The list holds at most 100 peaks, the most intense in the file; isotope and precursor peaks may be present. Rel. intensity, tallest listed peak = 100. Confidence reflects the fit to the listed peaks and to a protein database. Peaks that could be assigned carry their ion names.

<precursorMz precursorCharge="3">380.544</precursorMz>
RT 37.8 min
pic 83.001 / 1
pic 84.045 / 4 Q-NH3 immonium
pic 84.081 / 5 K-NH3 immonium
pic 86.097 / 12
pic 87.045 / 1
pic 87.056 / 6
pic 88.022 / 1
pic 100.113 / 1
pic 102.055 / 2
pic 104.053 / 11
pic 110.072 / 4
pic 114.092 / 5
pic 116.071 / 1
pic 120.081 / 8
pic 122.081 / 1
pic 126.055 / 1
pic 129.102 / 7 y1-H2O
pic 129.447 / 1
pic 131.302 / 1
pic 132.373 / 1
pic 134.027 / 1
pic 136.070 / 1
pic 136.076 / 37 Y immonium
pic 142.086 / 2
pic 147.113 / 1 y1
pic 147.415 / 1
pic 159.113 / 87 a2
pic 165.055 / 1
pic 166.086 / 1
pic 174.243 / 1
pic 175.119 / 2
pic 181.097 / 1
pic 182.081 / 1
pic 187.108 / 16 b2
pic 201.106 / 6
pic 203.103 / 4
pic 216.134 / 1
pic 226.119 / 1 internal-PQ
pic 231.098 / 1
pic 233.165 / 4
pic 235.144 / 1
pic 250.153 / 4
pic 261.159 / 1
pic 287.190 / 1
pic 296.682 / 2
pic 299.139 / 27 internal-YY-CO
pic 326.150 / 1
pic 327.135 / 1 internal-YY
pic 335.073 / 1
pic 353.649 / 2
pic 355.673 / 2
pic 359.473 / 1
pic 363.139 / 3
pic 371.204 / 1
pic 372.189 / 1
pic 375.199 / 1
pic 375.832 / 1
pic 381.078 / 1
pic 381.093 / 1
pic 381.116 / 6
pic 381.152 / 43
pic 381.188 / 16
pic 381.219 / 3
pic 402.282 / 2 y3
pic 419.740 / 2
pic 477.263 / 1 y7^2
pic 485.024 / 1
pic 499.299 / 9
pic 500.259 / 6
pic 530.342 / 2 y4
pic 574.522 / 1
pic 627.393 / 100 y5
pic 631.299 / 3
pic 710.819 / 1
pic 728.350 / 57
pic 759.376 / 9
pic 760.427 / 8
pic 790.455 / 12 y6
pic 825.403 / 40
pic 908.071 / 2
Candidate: SVYYPQVRK, firm, 99%
PTMs: none; Monoisotopic mass: 1138.6135 Da; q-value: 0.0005; Organism: Homo sapiens; Observed mass: 1138.610 Da; Order not shown by the fragments: S1-V2, V7-R8

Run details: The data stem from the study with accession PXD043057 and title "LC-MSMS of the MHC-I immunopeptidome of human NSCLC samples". Source species: Homo sapiens. Conditions of this sample: material: lung tumor tissue; clinical group: non-small cell lung carcinoma; extract: MHC class I immunoprecipitation (W6/32), eluted peptides. No digest: the peptides were measured without adding a protease. Instrument | orbitrap.